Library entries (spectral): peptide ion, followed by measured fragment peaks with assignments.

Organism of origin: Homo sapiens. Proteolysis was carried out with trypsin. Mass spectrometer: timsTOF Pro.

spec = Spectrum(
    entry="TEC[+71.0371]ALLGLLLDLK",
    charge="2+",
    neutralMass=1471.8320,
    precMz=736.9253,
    msms=[(1471.799,187),(1242.748,235,"y(11)"),(1068.699,323,"y(10)"),(1031.583,23),(997.665,528,"y(9)"),(984.549,22),(924.494,27),(923.588,23),(884.580,634,"y(8)"),(870.537,23),(869.487,63),(866.580,23,"y(8)-H2O"),(854.448,31,"b(8)-H2O"),(810.515,23),(771.497,1000,"y(7)"),(759.370,56,"b(7)"),(755.446,42),(754.407,24),(742.367,23),(714.478,81,"y(6)"),(713.364,23),(702.350,47,"b(6)"),(657.338,31),(651.849,24),(642.364,58),(640.313,22),(625.390,98),(621.875,66,"y(11)^2"),(601.394,148,"y(5)"),(589.269,195,"b(5)"),(579.324,36),(571.253,76,"b(5)-H2O"),(561.273,121,"a(5)"),(544.248,22),(512.308,97),(511.372,25),(510.275,27),(489.224,45),(488.309,131,"y(4)"),(484.237,67),(476.178,137,"b(4)"),(468.315,25),(467.284,27),(466.228,25),(465.341,31),(461.156,27),(458.175,51,"b(4)-H2O"),(450.272,55),(444.267,33),(405.145,191,"b(3)"),(403.125,24),(387.134,45,"b(3)-H2O"),(375.221,125,"y(3)"),(371.156,176),(360.175,43),(359.178,66,"int(C[+71.0371]AL)"),(357.121,27),(345.188,23),(342.206,32),(300.122,48),(284.200,46),(260.197,28,"y(2)"),(246.091,24,"int(C[+71.0371]A)"),(231.098,25,"b(2)")]
)
P(correct): 99%

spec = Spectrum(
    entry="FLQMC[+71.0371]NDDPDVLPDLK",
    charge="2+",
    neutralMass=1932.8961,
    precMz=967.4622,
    msms=[(1934.939,467),(1932.956,327),(1932.907,1000),(1932.832,94),(1915.992,79),(1913.892,56),(1897.872,41),(1818.899,51),(1785.837,58),(1748.845,99),(1673.748,162,"y(14)"),(1655.750,60,"y(14)-H2O"),(1547.707,63),(1545.674,48,"y(13)"),(1464.642,55),(1462.630,69,"b(12)"),(1414.644,129,"y(12)"),(1405.643,60),(1349.559,49,"b(11)"),(1300.671,59),(1240.603,59,"y(11)"),(1126.562,92,"y(10)"),(1091.547,44),(1038.402,115,"b(8)"),(1027.623,86),(1012.543,61),(991.475,214),(959.436,60),(955.504,35),(942.496,91),(925.403,44),(923.374,48,"b(7)"),(910.379,70),(896.509,163,"y(8)"),(879.393,61),(878.369,58),(874.428,43),(834.305,42),(817.491,50),(766.342,36),(726.393,75),(704.417,66),(694.309,58,"b(5)"),(690.301,58),(680.377,35),(672.312,38),(660.319,68),(658.301,37),(637.281,45),(619.268,35),(614.319,50),(598.332,81),(585.361,242,"y(5)"),(545.290,51),(541.343,61),(520.264,70,"b(4)"),(490.211,38),(485.252,97),(472.277,588,"y(4)"),(446.274,48),(439.255,57,"int(LPDL)"),(389.222,236,"b(3)"),(338.183,45),(233.167,41,"a(2)")]
)
P(correct): 99%